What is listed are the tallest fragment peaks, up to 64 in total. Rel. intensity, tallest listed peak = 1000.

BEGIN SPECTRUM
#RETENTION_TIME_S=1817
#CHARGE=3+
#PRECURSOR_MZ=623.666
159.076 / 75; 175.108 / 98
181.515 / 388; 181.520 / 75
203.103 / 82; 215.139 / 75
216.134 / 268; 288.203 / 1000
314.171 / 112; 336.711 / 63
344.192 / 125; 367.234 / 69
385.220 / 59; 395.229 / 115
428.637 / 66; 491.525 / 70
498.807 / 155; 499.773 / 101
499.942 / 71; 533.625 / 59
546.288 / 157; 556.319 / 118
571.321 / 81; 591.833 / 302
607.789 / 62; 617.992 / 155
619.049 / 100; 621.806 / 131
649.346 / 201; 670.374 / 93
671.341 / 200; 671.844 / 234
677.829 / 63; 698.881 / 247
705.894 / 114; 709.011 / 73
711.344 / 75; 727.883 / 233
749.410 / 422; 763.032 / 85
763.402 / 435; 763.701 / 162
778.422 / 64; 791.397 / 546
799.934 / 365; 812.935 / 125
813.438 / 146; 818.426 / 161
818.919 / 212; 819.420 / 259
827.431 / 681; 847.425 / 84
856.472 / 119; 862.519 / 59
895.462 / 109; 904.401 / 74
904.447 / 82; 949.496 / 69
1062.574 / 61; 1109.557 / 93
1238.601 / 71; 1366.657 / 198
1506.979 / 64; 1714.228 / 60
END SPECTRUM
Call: SKQEVDALGPGDRLDLR, probability 99%
Modified residues: none
Chemical formula: C78H133N25O28
Monoisotopic mass: 1867.9752 Da
Intensity explained: 47%
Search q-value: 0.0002
Protein match: DUF4476 domain-containing protein (CHLRE_10g424600v5, A0A2K3D9F4)
Position in protein: 1631-1647
Protein's organism: Chlamydomonas reinhardtii
Measured neutral mass: 1867.976 Da
Marked peaks: {"216.134": "b2", "288.203": "y2", "336.711": "y5 2+", "344.192": "b3", "385.220": "y3-H2O", "499.773": "y9 2+", "556.319": "y10 2+", "591.833": "y11 2+", "617.992": "precursor-NH3 3+", "649.346": "y12 2+", "698.881": "y13 2+", "763.402": "y14 2+", "791.397": "b15 2+", "818.426": "y15-H2O 2+", "818.919": "y15-NH3 2+", "819.420": "y15-NH3 2+ iso1", "827.431": "y15 2+"}

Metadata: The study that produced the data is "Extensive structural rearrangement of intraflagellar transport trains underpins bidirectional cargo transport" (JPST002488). Species: Chlamydomonas reinhardtii. Conditions of this sample: strain: CC-4422 (dhc1b-3, mt+); genotype: dhc1b-3 temperature-sensitive dynein-2 heavy chain mutant; material: cilia; treatment: 34 °C for 10 hours, in situ DSSO cross-linking; medium: Tris-acetate-phosphate (TAP); extract: DSSO cross-linked peptides, size exclusion chromatography fraction; fraction: SEC C4. Digestion: trypsin. Spectrometer: Orbitrap Eclipse.